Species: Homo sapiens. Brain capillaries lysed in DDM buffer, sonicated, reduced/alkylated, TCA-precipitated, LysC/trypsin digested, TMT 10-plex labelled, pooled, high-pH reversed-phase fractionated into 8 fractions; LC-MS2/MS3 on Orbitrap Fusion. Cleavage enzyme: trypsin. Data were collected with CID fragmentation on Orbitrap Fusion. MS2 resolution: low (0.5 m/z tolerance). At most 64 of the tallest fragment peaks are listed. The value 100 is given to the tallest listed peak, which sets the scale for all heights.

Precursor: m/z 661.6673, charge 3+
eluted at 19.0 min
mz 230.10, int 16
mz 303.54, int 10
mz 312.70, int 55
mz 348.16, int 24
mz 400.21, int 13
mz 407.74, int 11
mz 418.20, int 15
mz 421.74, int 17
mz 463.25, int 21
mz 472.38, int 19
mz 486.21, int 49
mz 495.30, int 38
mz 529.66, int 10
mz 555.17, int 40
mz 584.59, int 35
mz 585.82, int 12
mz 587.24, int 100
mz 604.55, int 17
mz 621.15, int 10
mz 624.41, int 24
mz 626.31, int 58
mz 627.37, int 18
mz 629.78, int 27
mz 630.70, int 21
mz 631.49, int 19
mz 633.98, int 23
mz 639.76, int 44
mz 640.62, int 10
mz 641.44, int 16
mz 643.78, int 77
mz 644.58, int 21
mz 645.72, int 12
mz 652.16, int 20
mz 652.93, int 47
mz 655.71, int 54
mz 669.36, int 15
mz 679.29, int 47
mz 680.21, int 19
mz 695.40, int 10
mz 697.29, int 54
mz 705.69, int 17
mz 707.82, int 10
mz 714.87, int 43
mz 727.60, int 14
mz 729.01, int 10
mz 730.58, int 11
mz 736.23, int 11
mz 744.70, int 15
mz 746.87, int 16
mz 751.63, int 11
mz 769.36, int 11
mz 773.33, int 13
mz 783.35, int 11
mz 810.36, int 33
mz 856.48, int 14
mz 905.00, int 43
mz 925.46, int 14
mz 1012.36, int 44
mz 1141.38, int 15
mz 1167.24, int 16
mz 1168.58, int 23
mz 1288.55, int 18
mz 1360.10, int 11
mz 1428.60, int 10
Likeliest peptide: K[TMT6plex]HEAFESDLAAHQDR (0.65); else [TMT6plex]-KHEAFESDLAAHQDR (0.35)
Precursor neutral mass: 1981.980 Da
Interpreted peaks, taking the likeliest candidate: 312.70 = b3²⁺, 348.16 = b4²⁺, 400.21 = y3-H2O, 418.20 = y3, 421.74 = b5²⁺, 463.25 = y8²⁺, 486.21 = b6²⁺, 495.30 = b2, 529.66 = b7²⁺, 555.17 = y4, 587.24 = b8²⁺, 624.41 = b3, 626.31 = y5, 627.37 = y5 13C, 643.78 = b9²⁺, 655.71 = precursor-H2O³⁺, 679.29 = b10²⁺, 695.40 = b4, 697.29 = y6, 714.87 = b11²⁺, 744.70 = y13²⁺, 783.35 = b12²⁺, 810.36 = y7, 905.00 = b14²⁺, 925.46 = y8, 1012.36 = y9, 1141.38 = y10, 1288.55 = y11, 1428.60 = b11